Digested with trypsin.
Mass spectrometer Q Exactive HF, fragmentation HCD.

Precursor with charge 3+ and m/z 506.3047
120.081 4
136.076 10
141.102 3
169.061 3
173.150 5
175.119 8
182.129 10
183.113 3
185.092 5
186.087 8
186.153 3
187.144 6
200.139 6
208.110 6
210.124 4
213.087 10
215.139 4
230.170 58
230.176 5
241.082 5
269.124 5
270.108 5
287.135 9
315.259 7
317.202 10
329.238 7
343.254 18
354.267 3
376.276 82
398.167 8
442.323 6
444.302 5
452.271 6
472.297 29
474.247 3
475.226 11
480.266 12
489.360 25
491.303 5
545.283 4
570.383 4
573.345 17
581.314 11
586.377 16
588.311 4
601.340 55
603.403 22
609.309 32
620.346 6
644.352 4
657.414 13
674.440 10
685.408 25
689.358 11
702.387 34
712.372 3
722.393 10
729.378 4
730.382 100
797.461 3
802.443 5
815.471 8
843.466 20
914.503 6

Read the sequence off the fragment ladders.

The precursor has m/z 506.3047 and charge 3+, which gives a neutral mass of 1515.892 Da.

y series (read from the C-terminus; start 19.018, water plus a proton):
y1 376.276: +357.258 = K(+229.16)
y2 489.360: +113.084 = L/I
y3 603.403: +114.043 = N
y4 674.440: +71.037 = A
Step from the last y ion to MH+: 842.46 = residues not identified by this step

Series: b; read from: N-terminus; start: a proton (1.007):
b1 343.254: +342.247 = L/I with the terminal +229.16
b2 472.297: +129.043 = E
b3 601.340: +129.043 = E
b4 730.382: +129.042 = E
b5 843.466: +113.084 = L/I
b6 914.503: +71.037 = A
From the last b ion to the whole peptide (MH+ - H2O): 584.39 = residues not identified by this step

The peptide that matches is (tmt)-LEEELANLK(tmt), with a calculated mass of 1515.891 Da. The ladders do not distinguish L from I.

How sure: confident
Peak assignments:
186.087	internal AN
230.170	whole tag
315.259	a1
343.254	b1
376.276	y1
444.302	a2
472.297	b2
489.360	y2
573.345	a3
586.377	y3-NH3
601.340	b3
603.403	y3
657.414	y4-NH3
674.440	y4
702.387	a4
712.372	b4-H2O
730.382	b4
815.471	a5
843.466	b5
914.503	b6